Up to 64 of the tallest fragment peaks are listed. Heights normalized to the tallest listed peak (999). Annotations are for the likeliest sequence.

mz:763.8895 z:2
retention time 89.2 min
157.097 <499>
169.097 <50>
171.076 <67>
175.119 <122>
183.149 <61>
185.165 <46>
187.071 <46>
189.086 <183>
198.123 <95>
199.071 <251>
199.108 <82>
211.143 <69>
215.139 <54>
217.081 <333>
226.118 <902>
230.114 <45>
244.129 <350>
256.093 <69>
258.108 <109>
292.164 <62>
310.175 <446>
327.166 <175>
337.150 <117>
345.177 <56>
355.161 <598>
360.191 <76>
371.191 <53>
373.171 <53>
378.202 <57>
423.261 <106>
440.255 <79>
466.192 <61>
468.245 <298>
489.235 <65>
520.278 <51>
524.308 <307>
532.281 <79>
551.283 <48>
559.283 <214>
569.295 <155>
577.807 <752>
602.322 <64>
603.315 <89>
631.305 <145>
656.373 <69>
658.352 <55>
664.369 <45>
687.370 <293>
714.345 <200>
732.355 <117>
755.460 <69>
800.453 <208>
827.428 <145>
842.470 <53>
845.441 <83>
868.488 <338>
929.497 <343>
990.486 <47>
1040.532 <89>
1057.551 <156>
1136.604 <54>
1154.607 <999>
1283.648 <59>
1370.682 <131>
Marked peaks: 310.175: y2, 423.261: y3, 524.308: y4, 687.370: y5, 800.453: y6, 929.497: y7, 1057.551: y8, 1154.607: y9, 577.807: y9++, 1283.648: y10, 1370.682: y11, 157.097: b2, 244.129: b3, 373.171: b4, 292.164: y2-H2O, 1040.532: y8-NH3, 520.278: y8-H2O++, 1136.604: y9-H2O, 569.295: y9-NH3++, 226.118: b3-H2O, 355.161: b4-H2O, 345.177: a4, 189.086: internal-SE-CO, 199.071: internal-SE-H2O, 215.139: internal-TI, 217.081: internal-SE, 230.114: internal-QE-CO, 258.108: internal-QE, 360.191: internal-LYT-H2O, 371.191: internal-QEL, 378.202: internal-LYT, 468.245: internal-PQEL, 631.305: internal-PQELY, 732.355: internal-PQELYT
Putative IDs: {"GVSEPQELYTIYK": 0.99}
Molecular formula: C70H107N15O23; Theoretical neutral mass: 1525.7664 Da; Mass error: -1.3 ppm; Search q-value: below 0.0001; Species: Ruegeria pomeroyi; Order taken from the database: G1-V2, Y12-K13

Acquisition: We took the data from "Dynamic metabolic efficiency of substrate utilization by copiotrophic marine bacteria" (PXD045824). The study's record names Alteromonas macleodii and Ruegeria pomeroyi DSS-3. Sample conditions: strain: DSS-3; material: cells; medium: acetate. Proteins were digested with trypsin. Measured on Orbitrap Fusion.